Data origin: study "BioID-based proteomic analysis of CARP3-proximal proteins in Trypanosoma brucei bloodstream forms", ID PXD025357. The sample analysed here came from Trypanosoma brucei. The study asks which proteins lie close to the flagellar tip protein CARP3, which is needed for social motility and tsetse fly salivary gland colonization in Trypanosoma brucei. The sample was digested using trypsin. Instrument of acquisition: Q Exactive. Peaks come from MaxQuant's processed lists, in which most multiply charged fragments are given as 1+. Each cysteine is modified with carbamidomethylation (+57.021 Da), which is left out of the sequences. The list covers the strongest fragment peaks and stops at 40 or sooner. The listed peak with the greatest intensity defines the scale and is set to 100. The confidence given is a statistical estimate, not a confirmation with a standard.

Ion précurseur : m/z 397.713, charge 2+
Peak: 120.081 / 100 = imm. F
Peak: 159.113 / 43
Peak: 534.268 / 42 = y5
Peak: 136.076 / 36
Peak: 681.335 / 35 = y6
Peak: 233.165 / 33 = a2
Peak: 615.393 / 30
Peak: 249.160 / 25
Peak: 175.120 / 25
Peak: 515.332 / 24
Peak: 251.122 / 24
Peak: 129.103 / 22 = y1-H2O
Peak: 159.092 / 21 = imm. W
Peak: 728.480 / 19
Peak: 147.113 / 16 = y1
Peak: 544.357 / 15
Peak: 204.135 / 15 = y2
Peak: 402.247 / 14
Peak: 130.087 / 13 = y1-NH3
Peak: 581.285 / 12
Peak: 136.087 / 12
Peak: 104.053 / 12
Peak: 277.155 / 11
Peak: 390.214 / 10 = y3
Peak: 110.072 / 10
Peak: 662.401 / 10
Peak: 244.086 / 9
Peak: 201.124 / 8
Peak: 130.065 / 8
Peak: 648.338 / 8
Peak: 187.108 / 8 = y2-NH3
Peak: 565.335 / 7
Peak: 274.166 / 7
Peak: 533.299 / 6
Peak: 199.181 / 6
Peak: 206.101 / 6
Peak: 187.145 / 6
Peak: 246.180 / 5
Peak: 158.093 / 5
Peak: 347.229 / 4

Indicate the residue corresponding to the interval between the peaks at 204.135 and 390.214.
A difference of 186.079 is observed; it matches tryptophan (W), residue mass 186.079.

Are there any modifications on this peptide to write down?
No, none.

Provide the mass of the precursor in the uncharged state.
793.411 Da [(m/z − 1.00728) × 2].

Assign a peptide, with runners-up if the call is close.
LFGSWGK (prob. 0.99)

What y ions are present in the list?
y1, y2, y3, y5 and y6.

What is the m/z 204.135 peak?
The annotation at m/z 204.135 is y2, which stands for the last 2 residues (GK), charge 1+.